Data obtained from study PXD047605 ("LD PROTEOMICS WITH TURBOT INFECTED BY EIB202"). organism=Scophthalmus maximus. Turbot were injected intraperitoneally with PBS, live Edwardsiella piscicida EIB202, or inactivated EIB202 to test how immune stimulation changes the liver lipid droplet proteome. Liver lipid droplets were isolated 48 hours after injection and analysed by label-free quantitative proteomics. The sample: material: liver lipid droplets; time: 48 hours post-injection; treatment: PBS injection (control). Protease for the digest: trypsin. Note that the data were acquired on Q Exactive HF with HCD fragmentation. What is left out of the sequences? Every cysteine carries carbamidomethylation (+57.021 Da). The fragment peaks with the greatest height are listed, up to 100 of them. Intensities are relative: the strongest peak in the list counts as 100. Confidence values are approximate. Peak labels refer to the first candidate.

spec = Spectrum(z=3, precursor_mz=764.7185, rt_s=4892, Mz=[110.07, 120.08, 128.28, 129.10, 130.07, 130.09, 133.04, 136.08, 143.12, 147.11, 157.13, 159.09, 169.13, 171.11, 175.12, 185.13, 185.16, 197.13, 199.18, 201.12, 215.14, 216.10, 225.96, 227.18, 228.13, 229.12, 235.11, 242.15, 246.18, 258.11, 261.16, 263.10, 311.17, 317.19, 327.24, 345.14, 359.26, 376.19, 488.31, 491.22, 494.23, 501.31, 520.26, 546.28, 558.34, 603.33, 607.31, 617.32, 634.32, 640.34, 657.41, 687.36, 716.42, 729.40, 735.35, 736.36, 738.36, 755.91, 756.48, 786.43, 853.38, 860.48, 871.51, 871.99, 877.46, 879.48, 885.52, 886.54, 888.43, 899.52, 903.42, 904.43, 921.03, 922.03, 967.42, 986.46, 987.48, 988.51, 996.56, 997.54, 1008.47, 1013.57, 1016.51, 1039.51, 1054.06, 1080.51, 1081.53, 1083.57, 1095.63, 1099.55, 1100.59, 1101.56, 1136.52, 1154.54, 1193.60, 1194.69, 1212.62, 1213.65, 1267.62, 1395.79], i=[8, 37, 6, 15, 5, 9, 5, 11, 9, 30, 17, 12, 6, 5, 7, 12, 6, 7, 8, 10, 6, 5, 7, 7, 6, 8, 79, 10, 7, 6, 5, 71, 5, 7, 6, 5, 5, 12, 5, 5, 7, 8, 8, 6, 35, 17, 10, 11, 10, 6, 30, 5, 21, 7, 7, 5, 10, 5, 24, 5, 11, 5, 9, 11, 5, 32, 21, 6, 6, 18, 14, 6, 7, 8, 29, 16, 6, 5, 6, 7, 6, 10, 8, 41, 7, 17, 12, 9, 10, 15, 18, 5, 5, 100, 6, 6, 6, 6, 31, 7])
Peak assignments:
147.11 → y1
494.23 → y4
607.31 → y5
738.36 → y6
853.38 → y7
967.42 → y8
1080.51 → y9
1193.60 → y10
185.13 → b2
242.15 → b3
687.36 → b7
986.46 → b10
1099.55 → b11
1212.62 → b12
129.10 → y1-H2O
130.09 → y1-NH3
201.12 → y2-NH3
903.42 → y8-CH4SO
1016.51 → y9-CH4SO
1081.53 → b11-H2O
157.13 → a2
Best hit: ALGLMSNPSDLLINDMLEM(ox)AK (prob. 0.98)
Modifications: oxidation on M19
Calculated monoisotopic mass: 2291.1211 Da
Precursor error: +5.5 ppm
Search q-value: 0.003
Order taken from the database: A1-L2, L4-N7, P8-D10, E18-A20